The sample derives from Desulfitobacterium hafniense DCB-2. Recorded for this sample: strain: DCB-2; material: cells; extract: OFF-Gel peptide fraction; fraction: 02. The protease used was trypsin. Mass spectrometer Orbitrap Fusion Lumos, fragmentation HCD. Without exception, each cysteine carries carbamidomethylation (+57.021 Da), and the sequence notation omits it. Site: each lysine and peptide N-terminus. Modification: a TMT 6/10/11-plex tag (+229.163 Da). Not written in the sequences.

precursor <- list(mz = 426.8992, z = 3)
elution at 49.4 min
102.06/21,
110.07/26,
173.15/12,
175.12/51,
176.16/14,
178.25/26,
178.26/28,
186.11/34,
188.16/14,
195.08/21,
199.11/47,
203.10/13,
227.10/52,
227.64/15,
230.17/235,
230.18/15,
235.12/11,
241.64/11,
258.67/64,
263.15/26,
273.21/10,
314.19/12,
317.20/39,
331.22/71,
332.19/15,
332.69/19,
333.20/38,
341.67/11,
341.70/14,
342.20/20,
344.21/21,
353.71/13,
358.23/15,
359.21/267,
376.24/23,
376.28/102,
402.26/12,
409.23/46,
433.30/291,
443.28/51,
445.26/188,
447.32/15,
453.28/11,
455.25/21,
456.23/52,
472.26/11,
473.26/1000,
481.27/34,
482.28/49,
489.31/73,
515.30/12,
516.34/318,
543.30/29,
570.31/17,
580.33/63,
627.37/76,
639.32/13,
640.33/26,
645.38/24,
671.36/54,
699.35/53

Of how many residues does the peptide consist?
7 amino acid residues.

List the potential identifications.
ENPEM[+15.9949]GK
Confidence: confident
Also possible: none

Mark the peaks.
102.06 immonium E
199.11 PE-CO internal
227.10 PE internal
230.17 cleaved tag
331.22 a1
359.21 b1
376.28 y1
433.30 y2
445.26 a2
455.25 b2-H2O
456.23 b2-NH3
473.26 b2
516.34 y3-CH4SO
570.31 b3
580.33 y3
645.38 y4-CH4SO
671.36 a4
699.35 b4

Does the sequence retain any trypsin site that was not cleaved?
Missed cleavages: none.

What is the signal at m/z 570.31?
The ion b3 accounts for m/z 570.31: the first 3 residues (ENP), charge 1+.